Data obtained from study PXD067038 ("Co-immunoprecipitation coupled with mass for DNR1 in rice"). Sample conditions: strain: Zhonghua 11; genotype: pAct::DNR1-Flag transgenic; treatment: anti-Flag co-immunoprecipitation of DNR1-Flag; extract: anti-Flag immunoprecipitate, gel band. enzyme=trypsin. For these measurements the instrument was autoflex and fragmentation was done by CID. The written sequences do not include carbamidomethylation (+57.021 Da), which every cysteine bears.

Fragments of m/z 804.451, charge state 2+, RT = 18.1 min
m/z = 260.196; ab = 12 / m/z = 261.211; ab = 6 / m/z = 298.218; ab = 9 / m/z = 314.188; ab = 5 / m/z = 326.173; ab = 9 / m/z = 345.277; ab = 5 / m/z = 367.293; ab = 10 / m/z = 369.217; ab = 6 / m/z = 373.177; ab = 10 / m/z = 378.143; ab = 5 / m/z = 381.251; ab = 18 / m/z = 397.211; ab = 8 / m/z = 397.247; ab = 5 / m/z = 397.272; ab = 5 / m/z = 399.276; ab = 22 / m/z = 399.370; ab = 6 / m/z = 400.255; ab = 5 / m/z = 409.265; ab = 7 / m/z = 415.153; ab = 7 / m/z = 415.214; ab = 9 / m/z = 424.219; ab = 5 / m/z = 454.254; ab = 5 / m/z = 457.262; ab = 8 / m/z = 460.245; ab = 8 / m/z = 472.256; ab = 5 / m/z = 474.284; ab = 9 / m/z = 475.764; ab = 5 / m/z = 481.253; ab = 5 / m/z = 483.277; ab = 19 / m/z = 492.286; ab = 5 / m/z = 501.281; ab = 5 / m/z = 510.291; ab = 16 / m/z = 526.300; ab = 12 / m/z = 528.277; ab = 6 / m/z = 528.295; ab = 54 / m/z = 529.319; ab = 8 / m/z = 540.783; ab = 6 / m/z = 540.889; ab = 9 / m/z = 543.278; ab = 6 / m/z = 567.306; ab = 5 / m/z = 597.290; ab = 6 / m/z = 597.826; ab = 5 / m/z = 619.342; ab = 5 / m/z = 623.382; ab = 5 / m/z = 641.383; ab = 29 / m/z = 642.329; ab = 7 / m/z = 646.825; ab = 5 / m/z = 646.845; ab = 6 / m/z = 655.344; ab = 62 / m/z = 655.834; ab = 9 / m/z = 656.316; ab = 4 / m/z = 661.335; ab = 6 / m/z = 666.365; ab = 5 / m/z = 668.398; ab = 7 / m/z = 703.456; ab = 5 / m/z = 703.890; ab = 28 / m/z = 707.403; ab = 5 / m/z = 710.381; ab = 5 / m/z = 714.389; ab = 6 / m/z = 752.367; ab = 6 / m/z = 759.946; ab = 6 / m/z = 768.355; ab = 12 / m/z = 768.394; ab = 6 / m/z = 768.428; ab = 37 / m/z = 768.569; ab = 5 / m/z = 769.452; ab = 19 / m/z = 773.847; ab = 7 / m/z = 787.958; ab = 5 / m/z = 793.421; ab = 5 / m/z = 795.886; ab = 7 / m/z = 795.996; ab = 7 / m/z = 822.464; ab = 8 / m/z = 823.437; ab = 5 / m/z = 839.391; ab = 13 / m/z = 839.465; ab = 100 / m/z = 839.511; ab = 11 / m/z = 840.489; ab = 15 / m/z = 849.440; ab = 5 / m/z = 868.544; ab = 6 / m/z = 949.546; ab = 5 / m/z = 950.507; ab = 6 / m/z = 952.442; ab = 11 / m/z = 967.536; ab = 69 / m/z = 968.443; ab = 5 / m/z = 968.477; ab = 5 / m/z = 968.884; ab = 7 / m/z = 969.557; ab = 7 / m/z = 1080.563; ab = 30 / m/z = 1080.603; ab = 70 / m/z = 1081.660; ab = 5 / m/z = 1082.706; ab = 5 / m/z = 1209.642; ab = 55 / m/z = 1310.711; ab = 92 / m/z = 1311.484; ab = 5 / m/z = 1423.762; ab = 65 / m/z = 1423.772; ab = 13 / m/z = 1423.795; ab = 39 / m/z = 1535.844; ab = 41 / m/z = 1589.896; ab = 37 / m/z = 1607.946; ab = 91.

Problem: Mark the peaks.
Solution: 260.20 (y2 +LK), 526.30 (y4 +EH), 655.34 (y5 +E), 768.43 (y6 +L), 839.47 (y7 +A), 967.54 (y8 +Q), 1080.60 (y9 +L), 1209.64 (y10 +E), 1310.71 (y11 +T), 1423.77 (y12 +L), 298.22 (b3 +ALL), 528.30 (b5 +TE), 641.38 (b6 +L), 769.45 (b7 +Q), 840.49 (b8 +A), 950.51 (y8-NH3), 646.85 (y11-H2O^2), 703.89 (y12-NH3^2), 381.25 (b4-H2O), 510.29 (b5-H2O), 623.38 (b6-H2O), 822.46 (b8-H2O)

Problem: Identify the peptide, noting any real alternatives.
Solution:
- ALLTELQALEEHLK, firm

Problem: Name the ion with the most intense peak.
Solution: At m/z 839.465 the ion is y7, which denotes the last 7 residues (ALEEHLK), charge 1+.